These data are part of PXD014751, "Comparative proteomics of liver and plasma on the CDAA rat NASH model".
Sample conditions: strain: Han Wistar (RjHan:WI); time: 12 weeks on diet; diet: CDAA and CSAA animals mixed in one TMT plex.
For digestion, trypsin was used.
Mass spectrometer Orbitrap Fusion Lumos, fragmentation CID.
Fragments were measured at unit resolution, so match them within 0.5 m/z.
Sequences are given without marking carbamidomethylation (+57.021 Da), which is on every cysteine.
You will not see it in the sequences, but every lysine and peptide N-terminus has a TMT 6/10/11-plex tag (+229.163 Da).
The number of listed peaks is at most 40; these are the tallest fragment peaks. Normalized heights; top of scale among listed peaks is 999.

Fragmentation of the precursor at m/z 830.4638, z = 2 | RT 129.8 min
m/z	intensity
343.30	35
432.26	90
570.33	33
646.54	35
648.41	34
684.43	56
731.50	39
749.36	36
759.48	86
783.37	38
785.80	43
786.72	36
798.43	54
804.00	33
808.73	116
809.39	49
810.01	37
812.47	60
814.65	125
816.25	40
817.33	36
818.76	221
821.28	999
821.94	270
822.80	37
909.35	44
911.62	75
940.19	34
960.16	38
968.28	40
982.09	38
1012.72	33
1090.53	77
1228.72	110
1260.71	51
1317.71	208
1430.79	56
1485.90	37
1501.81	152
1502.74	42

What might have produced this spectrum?
- IGGLNVQTSESGLR 99%

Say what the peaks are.
432.26 -> y4; 648.41 -> y6; 749.36 -> y7; 1090.53 -> y10; 1260.71 -> y12; 1317.71 -> y13; 343.30 -> b1; 570.33 -> b4; 684.43 -> b5; 911.62 -> b7; 1012.72 -> b8; 1228.72 -> b10; 1485.90 -> b13; 731.50 -> y7-18; 821.28 -> prec-18(2+)

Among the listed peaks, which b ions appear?
b1, b4, b5, b7, b8, b10 and b13.

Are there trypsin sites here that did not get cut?
No missed cleavages.